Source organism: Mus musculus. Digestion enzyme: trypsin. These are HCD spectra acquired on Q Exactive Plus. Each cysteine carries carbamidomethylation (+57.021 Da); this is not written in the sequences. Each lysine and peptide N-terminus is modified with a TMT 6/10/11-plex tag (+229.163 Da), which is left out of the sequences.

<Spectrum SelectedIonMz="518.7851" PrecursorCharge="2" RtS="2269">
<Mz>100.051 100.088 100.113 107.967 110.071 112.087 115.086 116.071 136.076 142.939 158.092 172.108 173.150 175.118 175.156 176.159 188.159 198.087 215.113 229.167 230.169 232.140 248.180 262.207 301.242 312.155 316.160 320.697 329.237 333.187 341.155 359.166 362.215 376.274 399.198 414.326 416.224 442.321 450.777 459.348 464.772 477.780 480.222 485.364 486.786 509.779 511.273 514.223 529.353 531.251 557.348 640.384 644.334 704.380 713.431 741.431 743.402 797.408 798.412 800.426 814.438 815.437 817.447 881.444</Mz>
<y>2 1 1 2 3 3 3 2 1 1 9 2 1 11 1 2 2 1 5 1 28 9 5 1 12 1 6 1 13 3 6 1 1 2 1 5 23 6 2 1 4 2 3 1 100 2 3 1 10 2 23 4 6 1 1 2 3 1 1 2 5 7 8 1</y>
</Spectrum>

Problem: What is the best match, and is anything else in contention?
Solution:
1. VIDM(+15.99)TGR	confident

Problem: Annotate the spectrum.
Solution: 112.087: immonium R-NH3 | 158.092: y1-NH3 | 175.118: y1 | 215.113: y2-NH3 | 230.169: tag ion | 232.140: y2 | 301.242: a1 | 316.160: y3-NH3 | 329.237: b1 | 333.187: y3 | 414.326: a2 | 416.224: y4-CH4SO | 442.321: b2 | 480.222: y4 | 486.786: parent-CH4SO 2+ | 509.779: parent-H2O 2+ | 529.353: a3 | 531.251: y5-CH4SO | 557.348: b3 | 640.384: b4-CH4SO | 644.334: y6-CH4SO | 704.380: b4 | 741.431: b5-CH4SO